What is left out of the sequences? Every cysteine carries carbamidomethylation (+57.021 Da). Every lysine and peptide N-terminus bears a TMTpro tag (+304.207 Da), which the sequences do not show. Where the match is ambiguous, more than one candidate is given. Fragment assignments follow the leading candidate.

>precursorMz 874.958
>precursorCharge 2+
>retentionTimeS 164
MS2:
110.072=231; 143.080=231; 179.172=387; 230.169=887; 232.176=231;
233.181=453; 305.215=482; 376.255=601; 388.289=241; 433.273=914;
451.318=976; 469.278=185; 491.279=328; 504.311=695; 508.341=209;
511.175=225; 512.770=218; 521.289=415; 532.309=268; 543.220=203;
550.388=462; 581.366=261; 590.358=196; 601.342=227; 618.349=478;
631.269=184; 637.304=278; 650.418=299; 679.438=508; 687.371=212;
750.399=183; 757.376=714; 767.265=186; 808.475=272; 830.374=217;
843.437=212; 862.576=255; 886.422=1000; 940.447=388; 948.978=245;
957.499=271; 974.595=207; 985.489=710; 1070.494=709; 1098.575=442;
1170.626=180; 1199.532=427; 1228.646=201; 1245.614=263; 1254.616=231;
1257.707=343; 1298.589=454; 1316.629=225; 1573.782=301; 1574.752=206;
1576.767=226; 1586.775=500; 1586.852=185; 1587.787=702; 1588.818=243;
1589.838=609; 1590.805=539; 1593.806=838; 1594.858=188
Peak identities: 451.32 -> y1; 550.39 -> y2; 679.44 -> y3; 808.48 -> y4; 1245.61 -> y7; 1316.63 -> y8; 433.27 -> b1; 504.31 -> b2; 618.35 -> b3; 1070.49 -> b6; 1199.53 -> b7; 1298.59 -> b8; 590.36 -> a3; 305.22 -> tag ion
Peptide candidates: {"QANCYEEVK": "99%"}
Modified residues: only the fixed ones | Elemental formula: C63[13C]14H123N15[15N]4O24S | Monoisotopic mass: 1747.9060 Da | Bonds covered: 7 of 8 | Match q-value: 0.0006 | Protein: Cofilin-1 (CFL1, P23528) | Species: Homo sapiens | Neutral mass: 1747.901 Da | Residues whose order the peaks leave open: C4-Y5

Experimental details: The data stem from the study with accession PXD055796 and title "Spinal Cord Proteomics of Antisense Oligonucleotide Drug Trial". Derived from Homo sapiens. Urea lysis, LysC/trypsin digestion, HLB desalting, TMT labelling with a pooled internal standard per batch, high-pH reversed-phase offline fractionation, nano C18 180-min gradient, data-dependent HCD MS/MS on Orbitrap Astral. Recorded for this sample: run type: fraction series; material: spinal cord tissue; extract: high-pH reversed-phase peptide fraction; fraction: 56. The protease used was trypsin. For these measurements the instrument was Orbitrap Astral and fragmentation was done by HCD.